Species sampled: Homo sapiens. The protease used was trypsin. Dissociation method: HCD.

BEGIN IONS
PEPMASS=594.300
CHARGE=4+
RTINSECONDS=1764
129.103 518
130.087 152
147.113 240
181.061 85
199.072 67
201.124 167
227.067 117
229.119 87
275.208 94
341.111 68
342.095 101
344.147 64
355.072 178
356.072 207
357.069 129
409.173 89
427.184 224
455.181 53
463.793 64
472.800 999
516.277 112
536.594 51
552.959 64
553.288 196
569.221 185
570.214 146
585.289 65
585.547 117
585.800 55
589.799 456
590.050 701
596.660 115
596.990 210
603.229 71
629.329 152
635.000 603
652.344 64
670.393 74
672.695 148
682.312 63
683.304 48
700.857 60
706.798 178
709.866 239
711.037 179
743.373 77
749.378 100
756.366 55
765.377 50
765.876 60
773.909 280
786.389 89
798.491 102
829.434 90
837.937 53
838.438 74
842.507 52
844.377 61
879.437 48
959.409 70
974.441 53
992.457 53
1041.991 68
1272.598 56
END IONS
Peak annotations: y_1 147.113 | y_2 275.208 | y_8++ 472.800 | y_11++ 652.344 | y_12++ 709.866 | y_13++ 773.909 | y_13+++ 516.277 | y_14++ 837.937 | y_15+++ 596.660 | y_16+++ 635.000 | y_17+++ 672.695 | y_18+++ 711.037 | y_19+++ 749.378 | b_14++ 844.377 | b_19+++ 743.373 | y_1-H2O 129.103 | y_1-NH3 130.087 | y_8-H2O++ 463.793 | y_12-H2O++ 700.857 | y_14-NH3++ 829.434 | b_2-NH3 227.067 | b_3-H2O 341.111 | b_3-NH3 342.095 | b_4-NH3 455.181 | b_5-H2O 569.221 | b_5-NH3 570.214 | b_6-H2O 682.312 | b_12-H2O++ 706.798 | b_17-NH3++ 992.457 | b_18-NH3++ 1041.991 | precursor-H2O++++ 589.799 | precursor-NH3++++ 590.050 | DI-CO internal 201.124 | DI internal 229.119 | DDI internal 344.147 | y_15+++ iso1 596.990 | y_14++ iso1 838.438
Ranking:
1. QDDIDLQKDDEDTREALVKK: very strong, 99%
Mods: none; Formula: C98H164N28O40; Intensity explained: 74%; Cleavages seen: 13 of 19; Protein: Telomeric repeat-binding factor 2-interacting protein 1 (TERF2IP, Q9NYB0); Residues: 365-384; Taxon: Homo sapiens